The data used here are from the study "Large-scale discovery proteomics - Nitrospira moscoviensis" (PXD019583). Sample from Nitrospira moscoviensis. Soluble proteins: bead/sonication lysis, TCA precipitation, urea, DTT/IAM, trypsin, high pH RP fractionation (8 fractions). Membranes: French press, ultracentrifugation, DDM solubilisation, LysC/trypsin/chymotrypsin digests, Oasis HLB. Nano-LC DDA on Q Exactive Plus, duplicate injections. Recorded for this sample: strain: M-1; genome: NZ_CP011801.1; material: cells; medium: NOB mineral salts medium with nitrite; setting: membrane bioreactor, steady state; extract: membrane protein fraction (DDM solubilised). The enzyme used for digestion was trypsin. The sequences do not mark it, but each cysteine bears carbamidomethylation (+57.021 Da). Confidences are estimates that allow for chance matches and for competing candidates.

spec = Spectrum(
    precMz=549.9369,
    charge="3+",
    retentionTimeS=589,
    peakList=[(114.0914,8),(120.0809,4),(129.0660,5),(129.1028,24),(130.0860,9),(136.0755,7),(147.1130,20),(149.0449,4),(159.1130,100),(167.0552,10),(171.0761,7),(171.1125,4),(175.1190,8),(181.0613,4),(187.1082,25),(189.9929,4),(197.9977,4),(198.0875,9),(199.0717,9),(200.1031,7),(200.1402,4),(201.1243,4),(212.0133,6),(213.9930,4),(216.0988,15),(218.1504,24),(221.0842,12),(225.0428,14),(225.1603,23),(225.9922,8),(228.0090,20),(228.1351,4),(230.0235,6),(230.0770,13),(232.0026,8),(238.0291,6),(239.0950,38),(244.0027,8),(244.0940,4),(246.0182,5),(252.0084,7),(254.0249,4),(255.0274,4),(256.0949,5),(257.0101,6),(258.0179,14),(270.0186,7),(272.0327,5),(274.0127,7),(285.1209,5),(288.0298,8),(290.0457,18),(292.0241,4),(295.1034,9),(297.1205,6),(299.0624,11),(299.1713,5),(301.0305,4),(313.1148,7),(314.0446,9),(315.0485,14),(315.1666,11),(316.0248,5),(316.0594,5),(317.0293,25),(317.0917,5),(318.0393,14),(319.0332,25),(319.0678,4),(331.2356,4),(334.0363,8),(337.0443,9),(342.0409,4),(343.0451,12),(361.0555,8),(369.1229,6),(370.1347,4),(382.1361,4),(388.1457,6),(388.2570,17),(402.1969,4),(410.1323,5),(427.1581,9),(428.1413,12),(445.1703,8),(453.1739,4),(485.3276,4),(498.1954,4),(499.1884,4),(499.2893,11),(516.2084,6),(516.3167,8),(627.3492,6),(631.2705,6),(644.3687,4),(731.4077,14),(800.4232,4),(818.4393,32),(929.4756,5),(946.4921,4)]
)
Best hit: SVQSGGDAQSSQQGLAK (confidence 0.99)
Elemental formula: C65H110N22O28; Calculated mass: 1646.7860 Da; Precursor error: +1.7 ppm; Cleavages seen: 13 of 16; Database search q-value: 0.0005; Precursor neutral mass: 1646.789 Da
Marked peaks: y1-H2O at 129.1028; y1-NH3 at 130.0860; y1 at 147.1130; a2 at 159.1130; b2 at 187.1082; y2-H2O at 200.1402; y2-NH3 at 201.1243; y2 at 218.1504; int GGD at 230.0770; int GDA at 244.0940; int QGL at 299.1713; b3 at 315.1666; y3 at 331.2356; y4 at 388.2570; b4 at 402.1969; y5-NH3 at 499.2893; y5 at 516.3167; y6-NH3 at 627.3492; b7 at 631.2705; y6 at 644.3687; y7 at 731.4077; y8-H2O at 800.4232; y8 at 818.4393; y9-NH3 at 929.4756; y9 at 946.4921